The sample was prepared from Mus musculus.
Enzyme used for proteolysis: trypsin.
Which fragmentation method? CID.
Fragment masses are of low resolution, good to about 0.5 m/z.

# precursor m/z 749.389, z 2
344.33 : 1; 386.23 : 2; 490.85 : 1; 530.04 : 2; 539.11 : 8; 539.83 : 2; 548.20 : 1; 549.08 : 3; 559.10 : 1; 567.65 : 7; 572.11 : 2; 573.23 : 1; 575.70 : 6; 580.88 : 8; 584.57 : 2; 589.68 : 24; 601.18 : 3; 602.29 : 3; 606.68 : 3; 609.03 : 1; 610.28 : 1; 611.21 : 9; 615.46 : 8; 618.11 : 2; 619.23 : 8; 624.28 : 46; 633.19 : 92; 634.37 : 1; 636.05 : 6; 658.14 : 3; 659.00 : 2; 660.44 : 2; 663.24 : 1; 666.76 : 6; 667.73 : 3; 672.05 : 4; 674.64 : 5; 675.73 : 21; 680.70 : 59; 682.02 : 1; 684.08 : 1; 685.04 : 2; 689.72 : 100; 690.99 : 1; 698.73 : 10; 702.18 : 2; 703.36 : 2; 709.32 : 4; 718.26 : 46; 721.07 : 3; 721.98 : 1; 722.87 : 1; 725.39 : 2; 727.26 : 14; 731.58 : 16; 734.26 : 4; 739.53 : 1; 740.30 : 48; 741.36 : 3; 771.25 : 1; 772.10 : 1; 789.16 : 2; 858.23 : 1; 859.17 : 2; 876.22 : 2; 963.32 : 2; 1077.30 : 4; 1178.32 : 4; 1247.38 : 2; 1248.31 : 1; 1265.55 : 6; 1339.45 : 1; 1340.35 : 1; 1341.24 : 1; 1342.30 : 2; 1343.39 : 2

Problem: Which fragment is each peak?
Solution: 709.32 y7; 386.23 b1; 601.18 b4; 963.32 b8; 589.68 b10++; 1265.55 b11; 633.19 b11++; 689.72 b12++; 580.88 b10-H2O++; 740.30 p-H2O++

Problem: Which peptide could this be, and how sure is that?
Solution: [+229.1629]-RGSATSSSNTSLT [almost certain, 99%]

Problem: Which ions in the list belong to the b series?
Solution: b1, b4, b8, b10, b11 and b12.